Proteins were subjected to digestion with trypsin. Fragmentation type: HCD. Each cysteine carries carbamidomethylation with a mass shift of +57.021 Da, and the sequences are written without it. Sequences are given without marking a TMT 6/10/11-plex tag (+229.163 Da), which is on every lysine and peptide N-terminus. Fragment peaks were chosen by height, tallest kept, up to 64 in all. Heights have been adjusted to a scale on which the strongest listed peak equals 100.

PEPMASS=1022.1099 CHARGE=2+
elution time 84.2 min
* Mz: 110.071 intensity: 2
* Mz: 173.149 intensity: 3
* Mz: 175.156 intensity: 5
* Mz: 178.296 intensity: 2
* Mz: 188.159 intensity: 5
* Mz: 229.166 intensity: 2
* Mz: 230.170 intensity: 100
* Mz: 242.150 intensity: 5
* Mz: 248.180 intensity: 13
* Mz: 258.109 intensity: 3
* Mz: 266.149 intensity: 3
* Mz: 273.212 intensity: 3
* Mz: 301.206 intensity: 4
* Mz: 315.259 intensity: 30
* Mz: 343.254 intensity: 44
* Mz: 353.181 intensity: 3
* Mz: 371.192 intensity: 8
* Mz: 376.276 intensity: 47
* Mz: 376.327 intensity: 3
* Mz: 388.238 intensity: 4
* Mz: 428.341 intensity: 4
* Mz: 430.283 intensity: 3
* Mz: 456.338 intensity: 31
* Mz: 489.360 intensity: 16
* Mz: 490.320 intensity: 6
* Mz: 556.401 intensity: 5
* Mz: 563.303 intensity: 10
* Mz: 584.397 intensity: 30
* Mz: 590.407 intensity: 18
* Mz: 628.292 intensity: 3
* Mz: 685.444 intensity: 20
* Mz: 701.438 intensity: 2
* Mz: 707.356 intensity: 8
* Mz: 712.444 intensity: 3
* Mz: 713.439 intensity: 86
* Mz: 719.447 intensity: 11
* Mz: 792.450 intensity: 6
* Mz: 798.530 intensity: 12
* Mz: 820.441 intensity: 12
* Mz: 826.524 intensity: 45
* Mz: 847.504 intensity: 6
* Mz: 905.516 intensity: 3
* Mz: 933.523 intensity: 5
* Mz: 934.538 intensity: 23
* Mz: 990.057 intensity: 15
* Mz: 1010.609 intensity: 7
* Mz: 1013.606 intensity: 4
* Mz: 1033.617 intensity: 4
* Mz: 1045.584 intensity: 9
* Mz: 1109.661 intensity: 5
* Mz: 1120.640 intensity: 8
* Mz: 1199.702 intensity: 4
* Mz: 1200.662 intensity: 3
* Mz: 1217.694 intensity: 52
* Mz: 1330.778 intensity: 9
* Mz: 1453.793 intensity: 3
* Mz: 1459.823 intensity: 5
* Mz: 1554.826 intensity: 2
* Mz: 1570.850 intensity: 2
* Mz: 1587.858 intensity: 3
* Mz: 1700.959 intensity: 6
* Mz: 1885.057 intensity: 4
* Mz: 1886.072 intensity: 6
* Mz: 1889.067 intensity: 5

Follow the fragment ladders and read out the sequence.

For precursor m/z 1022.1099 and charge 2+: neutral mass 2042.205 Da.

y ladder as read from the C-terminus, with water plus a proton (19.018) as the base:
y1 376.276: +357.258 = K(+229.16)
y2 489.360: +113.084 = L/I
y3 590.407: +101.047 = T
y4 719.447: +129.040 = E
y5 847.504: +128.057 = Q
y6 934.538: +87.034 = S
y7 1033.617: +99.079 = V
y8 1120.640: +87.023 = S
y9 1217.694: +97.054 = P
y10 1330.778: +113.084 = L/I
y11 1459.823: +129.045 = E
y13 1700.959: +241.136 = a gap (could be L/I + Q, in either order)
MH+ - last y ion: 342.25 = L/I with the terminal +229.16

b series, N-terminal residue first, counted from a proton (1.007):
b1 343.254: +342.247 = L/I with the terminal +229.16
b2 456.338: +113.084 = L/I
b3 584.397: +128.059 = Q
b4 713.439: +129.042 = E
b5 826.524: +113.085 = L/I
b7 1010.609: +184.085 = a gap (could be P + S, in either order)

The matched sequence, ILQELPSVSQETLK, has a theoretical mass of 2042.203 Da. The mass differences alone cannot distinguish L from I.

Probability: 0.99
Fragment matches: 230.170: tag ion, 713.439: b4, 1217.694: y9, 376.276: y1, 826.524: b5, 343.254: b1, 456.338: b2, 584.397: b3, 315.259: a1, 934.538: y6, 685.444: a4, 590.407: y3, 489.360: y2, 798.530: a5, 719.447: y4, 1330.778: y10, 371.192: internal-LQE, 1120.640: y8, 1010.609: b7, 847.504: y5, 1700.959: y13, 1459.823: y11, 556.401: a3, 242.150: internal-LQ, 428.341: a2, 1033.617: y7, 1200.662: y9-NH3, 258.109: internal-QE, 628.292: internal-PSVSQE, 353.181: internal-LQE-H2O, 701.438: y4-H2O, 1570.850: y12-NH3
Likely co-fragmented peptide: AFDSGIIPM(+15.99)EFVNK, charge 2, m/z 1021.55; its peaks: 490.320: y2, 563.303: b3, 707.356: b5, 820.441: b6, 933.523: b7